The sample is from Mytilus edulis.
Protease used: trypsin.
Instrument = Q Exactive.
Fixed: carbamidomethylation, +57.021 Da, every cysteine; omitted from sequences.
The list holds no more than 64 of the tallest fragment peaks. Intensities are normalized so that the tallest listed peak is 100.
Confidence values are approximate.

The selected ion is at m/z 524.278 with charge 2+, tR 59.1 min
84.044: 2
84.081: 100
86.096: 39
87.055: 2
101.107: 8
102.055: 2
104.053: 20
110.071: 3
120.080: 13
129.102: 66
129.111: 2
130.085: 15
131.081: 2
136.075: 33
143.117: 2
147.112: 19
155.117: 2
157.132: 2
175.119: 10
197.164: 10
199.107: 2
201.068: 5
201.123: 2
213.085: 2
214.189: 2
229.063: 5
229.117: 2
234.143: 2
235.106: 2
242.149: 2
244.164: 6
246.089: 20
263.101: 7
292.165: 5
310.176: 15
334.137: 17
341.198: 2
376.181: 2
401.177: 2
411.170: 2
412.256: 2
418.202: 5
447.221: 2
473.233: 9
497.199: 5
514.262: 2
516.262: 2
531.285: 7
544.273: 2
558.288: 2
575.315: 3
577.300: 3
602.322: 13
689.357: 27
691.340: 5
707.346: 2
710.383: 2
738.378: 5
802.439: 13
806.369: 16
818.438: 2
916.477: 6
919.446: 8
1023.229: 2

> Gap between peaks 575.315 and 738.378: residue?
The gap comes to 163.063. The residue that fits is tyrosine (Y), residue mass 163.063.

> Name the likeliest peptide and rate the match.
* KIDFAYYK | very high, 99%

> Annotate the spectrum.
imm(K-NH3) = 84.081, imm(L/I) = 86.096, a1+ = 101.107, imm(F) = 120.080, y1-H2O+ = 129.102, y1-NH3+ = 130.085, imm(Y) = 136.075, y1+ = 147.112, a2+ = 214.189, y2-H2O+ = 292.165, y2+ = 310.176, internal DFA = 334.137, internal IDF = 376.181, internal IDFA = 447.221, y3+ = 473.233, internal DFAY = 497.199, y4+ = 544.273, b5-NH3+ = 558.288, b5+ = 575.315, y5+ = 691.340, a6+ = 710.383, b6+ = 738.378, y6+ = 806.369, y7+ = 919.446

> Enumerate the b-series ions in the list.
b5 and b6.

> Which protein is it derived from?
ATPeF0D (MEDL_6716, A0A8S3Q7P2), residues 51 to 58.